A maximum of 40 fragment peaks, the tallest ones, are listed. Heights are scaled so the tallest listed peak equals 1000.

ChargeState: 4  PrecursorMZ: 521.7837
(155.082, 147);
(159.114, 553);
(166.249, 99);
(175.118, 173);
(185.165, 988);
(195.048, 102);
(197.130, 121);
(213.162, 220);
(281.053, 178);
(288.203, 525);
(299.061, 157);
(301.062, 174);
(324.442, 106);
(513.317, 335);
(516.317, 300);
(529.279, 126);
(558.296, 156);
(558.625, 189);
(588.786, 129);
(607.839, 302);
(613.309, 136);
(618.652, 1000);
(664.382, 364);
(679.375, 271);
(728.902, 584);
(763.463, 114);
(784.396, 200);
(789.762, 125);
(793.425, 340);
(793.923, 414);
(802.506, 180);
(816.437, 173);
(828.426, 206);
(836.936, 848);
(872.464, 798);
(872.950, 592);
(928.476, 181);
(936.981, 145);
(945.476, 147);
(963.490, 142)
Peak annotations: y1+ (175.118), a2+ (185.165), b2+ (213.162), y2+ (288.203), y4+ (516.317), y12+++ (529.279), y13+++ (558.296), y13+++ 13C (558.625), y9++ (607.839), y10++ (664.382), y5+ (679.375), y11++ (728.902), y12++ (793.425), y12++ 13C (793.923), y6+ (816.437), y13-NH3++ (828.426), y13++ (836.936), y14++ (872.464), y7+ (945.476)
Proposed peptide: LVQASEELLREHYVELR
Match probability: 99%
Modified residues: none; Elemental formula: C92H150N26O29; Monoisotopic mass: 2083.1062 Da; Backbone bonds with an ion: 13 of 16; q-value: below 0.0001; Precursor neutral mass: 2083.106 Da

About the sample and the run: organism=Mus musculus. Digestion was done with trypsin. The spectra come from Orbitrap Exploris 480, and fragmentation was by HCD.